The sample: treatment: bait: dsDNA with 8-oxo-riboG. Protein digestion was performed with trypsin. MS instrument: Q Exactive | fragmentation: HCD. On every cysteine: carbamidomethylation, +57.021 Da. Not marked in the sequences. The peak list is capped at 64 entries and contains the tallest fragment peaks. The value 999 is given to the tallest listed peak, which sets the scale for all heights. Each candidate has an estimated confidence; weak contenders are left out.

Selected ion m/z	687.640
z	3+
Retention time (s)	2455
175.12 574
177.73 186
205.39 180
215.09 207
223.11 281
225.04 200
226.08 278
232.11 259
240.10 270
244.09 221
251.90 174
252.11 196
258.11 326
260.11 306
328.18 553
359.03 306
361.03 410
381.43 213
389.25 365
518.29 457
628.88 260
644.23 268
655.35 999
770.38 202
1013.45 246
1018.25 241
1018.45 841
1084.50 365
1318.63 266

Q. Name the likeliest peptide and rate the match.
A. MTNHCVFSANEDHETIR
Est. probability: 99%

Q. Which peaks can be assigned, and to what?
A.
175.12  y1
215.09  b2-H2O
226.08  internal NE-H2O
232.11  internal CV-CO
244.09  internal NE
252.11  internal NH
260.11  internal CV
328.18  y5^2
389.25  y3
518.29  y4
644.23  b5
655.35  y5
770.38  y6
1013.45  y8
1084.50  y9

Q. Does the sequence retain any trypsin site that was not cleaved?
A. No missed cleavages.